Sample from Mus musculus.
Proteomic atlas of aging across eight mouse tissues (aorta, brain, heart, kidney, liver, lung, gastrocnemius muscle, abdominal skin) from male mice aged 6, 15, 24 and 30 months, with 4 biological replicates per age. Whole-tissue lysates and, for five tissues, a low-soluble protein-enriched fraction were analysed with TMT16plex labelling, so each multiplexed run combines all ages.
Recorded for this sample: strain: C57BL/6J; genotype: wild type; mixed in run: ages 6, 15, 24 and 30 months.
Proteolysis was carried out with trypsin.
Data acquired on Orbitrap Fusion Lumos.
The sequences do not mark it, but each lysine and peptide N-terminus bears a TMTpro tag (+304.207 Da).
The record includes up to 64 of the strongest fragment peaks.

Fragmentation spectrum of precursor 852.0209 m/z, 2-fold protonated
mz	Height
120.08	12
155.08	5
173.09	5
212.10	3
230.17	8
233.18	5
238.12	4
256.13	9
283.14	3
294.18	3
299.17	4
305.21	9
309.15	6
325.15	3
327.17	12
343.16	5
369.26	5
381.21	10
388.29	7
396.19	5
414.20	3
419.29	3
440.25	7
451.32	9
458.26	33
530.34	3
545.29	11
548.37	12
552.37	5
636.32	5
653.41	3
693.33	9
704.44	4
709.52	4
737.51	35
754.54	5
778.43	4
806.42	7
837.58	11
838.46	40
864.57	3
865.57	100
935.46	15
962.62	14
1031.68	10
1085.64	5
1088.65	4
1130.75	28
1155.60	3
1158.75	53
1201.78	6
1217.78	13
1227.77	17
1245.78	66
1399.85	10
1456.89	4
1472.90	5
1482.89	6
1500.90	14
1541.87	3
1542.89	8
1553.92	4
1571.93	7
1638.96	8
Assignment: KQPPVSPGTAL, 99%
Calculated mass: 1702.0275 Da
Explained intensity: 73%
Cleavages seen: 8 of 10
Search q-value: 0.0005
Protein: High mobility group protein HMG-I/HMG-Y (Hmga1, P17095)
Position in protein: 31-41
Peptide ends: one end was not made by the enzyme
Annotation: {"int. PG": 155.08, "int. TA": 173.09, "int. PGT-H2O": 238.12, "int. PGT": 256.13, "int. PPV": 294.18, "tag ion": 305.21, "int. PGTA": 327.17, "int. SPGT": 343.16, "int. PPVS": 381.21, "y5-H2O": 440.25, "y5": 458.26, "y6": 545.29, "a1": 709.52, "b1": 737.51, "a2": 837.58, "y9": 838.46, "b2": 865.57, "b3": 962.62, "a5": 1130.75, "b5": 1158.75, "a6": 1217.78, "b6-H2O": 1227.77, "b6": 1245.78, "b8": 1399.85, "a9": 1472.90, "b9-H2O": 1482.89, "b9": 1500.90, "b10-H2O": 1553.92, "b10": 1571.93}